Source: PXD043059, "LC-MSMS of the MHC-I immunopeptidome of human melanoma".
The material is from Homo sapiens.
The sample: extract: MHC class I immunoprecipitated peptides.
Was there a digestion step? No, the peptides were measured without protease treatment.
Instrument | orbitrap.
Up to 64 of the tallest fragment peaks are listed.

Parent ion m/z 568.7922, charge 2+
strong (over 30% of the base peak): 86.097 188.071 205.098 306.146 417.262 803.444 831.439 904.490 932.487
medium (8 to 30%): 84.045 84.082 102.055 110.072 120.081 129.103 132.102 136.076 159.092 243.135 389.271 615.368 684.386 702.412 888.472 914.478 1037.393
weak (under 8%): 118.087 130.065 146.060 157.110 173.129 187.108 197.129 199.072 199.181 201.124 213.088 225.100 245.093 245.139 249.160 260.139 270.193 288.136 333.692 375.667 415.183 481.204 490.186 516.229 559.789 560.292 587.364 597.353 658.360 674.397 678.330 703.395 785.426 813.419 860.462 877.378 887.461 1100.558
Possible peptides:
1) RIFPTSETW (very strong)
Precursor error: +3.2 ppm
Matched intensity: 62%
Backbone bonds with an ion: 5 of 8
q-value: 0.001
Protein match: Tubulin polyglutamylase TTLL5 (TTLL5, Q6EMB2)
Location: 484-492
Precursor neutral mass: 1135.570 Da
Order taken from the database: R1-I2, P4-T5, S6-E7
Ion assignments: immonium E-H2O 84.045 | immonium L/I 86.097 | immonium E 102.055 | immonium F 120.081 | immonium W 159.092 | y(1) 205.098 | b(2) 270.193 | y(2)-H2O 288.136 | y(2) 306.146 | a(3) 389.271 | int. PTSE 415.183 | b(3) 417.262 | int. PTSET 516.229 | prec-H2O++ 559.789 | a(5) 587.364 | b(5)-H2O 597.353 | b(5) 615.368 | b(6)-H2O 684.386 | a(7) 803.444 | b(7) 831.439 | a(8) 904.490 | b(8)-H2O 914.478 | b(8) 932.487